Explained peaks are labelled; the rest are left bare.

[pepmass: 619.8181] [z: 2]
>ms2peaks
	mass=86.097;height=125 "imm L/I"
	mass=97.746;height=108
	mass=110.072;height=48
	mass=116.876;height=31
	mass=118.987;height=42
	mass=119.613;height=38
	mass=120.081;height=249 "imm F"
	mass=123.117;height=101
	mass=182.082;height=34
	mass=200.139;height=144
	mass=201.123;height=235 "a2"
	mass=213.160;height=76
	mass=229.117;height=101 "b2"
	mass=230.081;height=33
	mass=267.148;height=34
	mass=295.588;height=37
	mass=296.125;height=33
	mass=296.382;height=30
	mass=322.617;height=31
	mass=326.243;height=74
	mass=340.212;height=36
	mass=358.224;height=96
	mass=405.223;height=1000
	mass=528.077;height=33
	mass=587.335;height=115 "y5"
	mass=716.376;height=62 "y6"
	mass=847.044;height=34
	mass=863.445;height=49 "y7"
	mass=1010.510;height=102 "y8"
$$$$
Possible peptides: {"DLFFEPTLEK": "probable, 90%"}
Modifications: none
Molecular formula: C59H87N11O18
Calculated monoisotopic mass: 1237.6231 Da
Mass error: -1.1 ppm
Intensity explained: 33%
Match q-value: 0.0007
Protein: Membrane protein insertase YidC (yidC, A5FHA5)
Taxon: Flavobacterium johnsoniae

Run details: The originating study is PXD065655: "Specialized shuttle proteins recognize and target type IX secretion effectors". In terms of species, the sample is from Flavobacterium johnsoniae. Recorded for this sample: strain: CJ1827 (streptomycin-resistant derivative of ATCC 17061); material: cell lysate; medium: Casitone Yeast Extract (CYE); extract: anti-GFP co-immunoprecipitation after DSSO cross-linking. Peptides were generated by digestion with trypsin. For these measurements the instrument was Q Exactive Plus. Note that fragments of known charge are reported as if singly charged.